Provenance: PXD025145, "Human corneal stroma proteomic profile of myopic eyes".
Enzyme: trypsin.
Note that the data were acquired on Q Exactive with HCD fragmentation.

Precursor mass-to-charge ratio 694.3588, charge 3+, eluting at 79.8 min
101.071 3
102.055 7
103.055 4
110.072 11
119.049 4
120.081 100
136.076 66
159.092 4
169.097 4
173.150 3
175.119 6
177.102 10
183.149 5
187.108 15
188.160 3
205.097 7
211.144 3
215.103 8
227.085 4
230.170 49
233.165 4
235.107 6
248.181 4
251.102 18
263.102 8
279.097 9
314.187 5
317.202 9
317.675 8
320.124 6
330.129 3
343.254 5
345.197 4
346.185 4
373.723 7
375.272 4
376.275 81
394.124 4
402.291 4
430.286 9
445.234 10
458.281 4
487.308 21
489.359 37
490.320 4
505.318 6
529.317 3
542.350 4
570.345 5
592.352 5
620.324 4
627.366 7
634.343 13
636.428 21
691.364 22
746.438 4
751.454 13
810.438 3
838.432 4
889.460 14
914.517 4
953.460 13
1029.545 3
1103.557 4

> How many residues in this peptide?
Peptide length = 14 residues.

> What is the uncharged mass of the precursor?
The expression (m/z − 1.00728) × 3 evaluates to 2080.055 Da.

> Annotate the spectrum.
imm F	120.081
imm Y	136.076
int. GF-CO	177.102
int. DV-CO	187.108
int. GF	205.097
int. DV	215.103
cleaved tag	230.170
int. FD-CO	235.107
int. DY-CO	251.102
int. FD	263.102
int. DY	279.097
b1	317.202
int. GFD	320.124
int. DVD	330.129
y1	376.275
int. DYD	394.124
a2	402.291
b2	430.286
b3	487.308
y2	489.359
b4-CH4SO	570.345
b5-CH4SO	627.366
b4	634.343
y3	636.428
b5	691.364
y4	751.454
a6	810.438
b6	838.432
b7-CH4SO	889.460
y5	914.517
b7	953.460
y6	1029.545
b9-CH4SO	1103.557

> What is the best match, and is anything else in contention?
(tmt)-SLGM(ox)GFDVDYDFLK(tmt), probability 0.99

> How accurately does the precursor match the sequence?
The mass error is -2.3 ppm, as the calculated m/z is 694.3604.

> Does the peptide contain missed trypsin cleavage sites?
The peptide contains none.

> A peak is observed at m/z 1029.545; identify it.
Identity of m/z 1029.545: y6 - the last 6 residues (DYDFLK), charge 1+.